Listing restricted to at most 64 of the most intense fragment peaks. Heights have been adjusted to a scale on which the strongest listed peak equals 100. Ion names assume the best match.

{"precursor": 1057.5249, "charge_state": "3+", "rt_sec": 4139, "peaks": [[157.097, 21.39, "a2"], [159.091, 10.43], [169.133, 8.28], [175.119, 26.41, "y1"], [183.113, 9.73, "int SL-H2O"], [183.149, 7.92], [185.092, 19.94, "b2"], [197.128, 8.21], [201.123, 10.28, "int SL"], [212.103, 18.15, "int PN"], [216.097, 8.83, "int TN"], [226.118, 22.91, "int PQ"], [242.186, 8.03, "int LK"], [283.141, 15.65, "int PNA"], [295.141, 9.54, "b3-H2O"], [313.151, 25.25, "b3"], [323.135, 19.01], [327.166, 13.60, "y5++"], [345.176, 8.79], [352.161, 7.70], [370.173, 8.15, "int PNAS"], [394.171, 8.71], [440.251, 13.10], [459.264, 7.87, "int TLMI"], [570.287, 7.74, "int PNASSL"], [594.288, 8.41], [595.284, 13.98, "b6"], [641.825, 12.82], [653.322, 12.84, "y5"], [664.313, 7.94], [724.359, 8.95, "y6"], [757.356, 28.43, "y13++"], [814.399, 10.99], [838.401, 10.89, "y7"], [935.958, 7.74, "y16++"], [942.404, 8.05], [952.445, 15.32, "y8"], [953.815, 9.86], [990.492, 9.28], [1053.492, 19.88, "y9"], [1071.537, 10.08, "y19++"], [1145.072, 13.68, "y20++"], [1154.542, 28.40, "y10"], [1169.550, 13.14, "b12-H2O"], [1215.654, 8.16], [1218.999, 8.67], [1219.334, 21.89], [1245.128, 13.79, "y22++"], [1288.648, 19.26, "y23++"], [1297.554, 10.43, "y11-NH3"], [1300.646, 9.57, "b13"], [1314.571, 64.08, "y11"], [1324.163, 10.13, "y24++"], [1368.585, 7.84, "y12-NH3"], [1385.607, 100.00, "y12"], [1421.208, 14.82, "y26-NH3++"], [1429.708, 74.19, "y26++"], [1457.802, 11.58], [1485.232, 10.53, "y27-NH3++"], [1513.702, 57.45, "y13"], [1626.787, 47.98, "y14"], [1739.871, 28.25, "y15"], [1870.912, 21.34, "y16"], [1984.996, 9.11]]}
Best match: SPQPNASSLFGTLMILKAC(+57.02)TTNNASYIDR (0.99)
Source protein: Transcription-associated protein 1 (Nipped-A, Q8I8U7); Residues: 2178-2206; Organism: Drosophila melanogaster; Measured neutral mass: 3169.553 Da

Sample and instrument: The sample is from Drosophila melanogaster. The sample: material: ovary; genotype: transgenic Zucchini-TurboID; treatment: bait: Zucchini-TurboID; extract: streptavidin-enriched biotinylated peptides. Protease for the digest: trypsin. The spectra come from Orbitrap Eclipse, and fragmentation was by HCD.